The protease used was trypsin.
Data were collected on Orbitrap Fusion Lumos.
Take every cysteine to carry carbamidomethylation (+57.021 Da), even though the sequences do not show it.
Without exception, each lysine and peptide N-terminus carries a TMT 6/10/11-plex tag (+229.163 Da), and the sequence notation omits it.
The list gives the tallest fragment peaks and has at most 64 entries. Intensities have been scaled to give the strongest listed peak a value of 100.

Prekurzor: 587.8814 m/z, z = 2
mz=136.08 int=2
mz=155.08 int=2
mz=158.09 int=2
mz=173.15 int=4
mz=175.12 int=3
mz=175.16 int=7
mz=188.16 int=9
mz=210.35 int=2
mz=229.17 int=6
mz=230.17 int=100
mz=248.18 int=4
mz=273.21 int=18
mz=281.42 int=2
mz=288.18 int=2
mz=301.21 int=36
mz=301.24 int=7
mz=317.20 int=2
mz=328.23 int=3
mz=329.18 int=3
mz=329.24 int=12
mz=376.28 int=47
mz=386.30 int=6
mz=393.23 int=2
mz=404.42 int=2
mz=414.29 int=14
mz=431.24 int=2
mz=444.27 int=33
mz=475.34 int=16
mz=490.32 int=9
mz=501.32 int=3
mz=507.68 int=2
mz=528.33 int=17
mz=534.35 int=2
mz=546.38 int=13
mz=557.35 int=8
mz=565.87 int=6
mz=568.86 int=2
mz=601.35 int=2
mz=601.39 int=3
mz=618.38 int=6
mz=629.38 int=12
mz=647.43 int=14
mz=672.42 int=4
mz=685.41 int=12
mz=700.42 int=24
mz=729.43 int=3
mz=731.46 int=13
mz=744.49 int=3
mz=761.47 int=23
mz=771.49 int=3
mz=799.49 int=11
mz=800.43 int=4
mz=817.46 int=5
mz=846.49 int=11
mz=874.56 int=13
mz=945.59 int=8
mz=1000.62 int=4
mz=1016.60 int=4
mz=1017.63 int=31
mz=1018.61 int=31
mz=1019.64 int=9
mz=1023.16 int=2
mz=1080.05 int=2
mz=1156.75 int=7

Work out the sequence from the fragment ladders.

The 2+ precursor ion, m/z 587.8814, has neutral mass 1173.748 Da.

y ladder from the C-terminus, baseline water + proton = 19.018:
y1 376.28: +357.26 = K(+229.16)
y2 475.34: +99.06 = V
y3 546.38: +71.04 = A
y4 647.43: +101.05 = T
y5 761.47: +114.04 = N
y6 874.56: +113.09 = L/I
Last y -> MH+ (whole peptide): 300.20 = A with the terminal +229.16

From a start of one proton (1.007), the b ions read from the N-terminal end:
b1 301.21: +300.20 = A with the terminal +229.16
b2 414.29: +113.08 = L/I
b3 528.33: +114.04 = N
b4 629.38: +101.05 = T
b5 700.42: +71.04 = A
b6 799.49: +99.07 = V
How far from the last b ion to MH+ minus water? 357.25 = K(+229.16)

AINTAVK matches; calculated mass 1173.749 Da. The masses do not tell L from I, so that choice is not read from the ladders.

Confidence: 99%
Peaks accounted for: 230.17 -> whole tag; 376.28 -> y1; 301.21 -> b1; 700.42 -> b5; 761.47 -> y5; 273.21 -> a1; 528.33 -> b3; 475.34 -> y2; 647.43 -> y4; 414.29 -> b2; 546.38 -> y3; 874.56 -> y6; 629.38 -> b4; 799.49 -> b6; 386.30 -> a2; 672.42 -> a5; 771.49 -> a6; 329.18 -> internal-INT; 601.39 -> a4